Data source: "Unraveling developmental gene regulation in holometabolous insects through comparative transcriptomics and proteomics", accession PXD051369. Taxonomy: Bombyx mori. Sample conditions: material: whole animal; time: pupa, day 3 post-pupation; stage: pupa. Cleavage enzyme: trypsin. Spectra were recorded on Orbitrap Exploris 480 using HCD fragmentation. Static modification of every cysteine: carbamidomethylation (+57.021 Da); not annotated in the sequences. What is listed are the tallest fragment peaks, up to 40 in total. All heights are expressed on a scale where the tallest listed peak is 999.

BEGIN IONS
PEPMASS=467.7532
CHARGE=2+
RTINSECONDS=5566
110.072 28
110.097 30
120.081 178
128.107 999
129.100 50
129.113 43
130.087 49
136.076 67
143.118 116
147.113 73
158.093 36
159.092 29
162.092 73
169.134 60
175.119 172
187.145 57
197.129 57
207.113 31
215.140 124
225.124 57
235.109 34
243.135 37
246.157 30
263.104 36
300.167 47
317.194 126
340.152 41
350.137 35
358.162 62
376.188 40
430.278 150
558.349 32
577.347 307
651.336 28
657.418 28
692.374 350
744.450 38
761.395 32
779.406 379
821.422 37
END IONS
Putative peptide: (+42.01)-LSDFLAAR (85%)
Modifications: acetylation on the N-terminus; Molecular formula: C42H67N11O13; Monoisotopic mass: 933.4920 Da; Matched intensity: 79%; Organism: Bombyx mori; Residues the ladder does not order: none
What each peak is: imm. F (120.081), a1 (128.107), imm. R (129.113), y1-NH3 (158.093), y1 (175.119), a2 (215.140), b2-H2O (225.124), int(DF-CO) (235.109), b2 (243.135), y2 (246.157), int(DF) (263.104), y3-NH3 (300.167), y3 (317.194), b3-H2O (340.152), int(SDF) (350.137), b3 (358.162), int(DFL) (376.188), y4 (430.278), y5 (577.347), y6 (692.374), y7-H2O (761.395), y7 (779.406)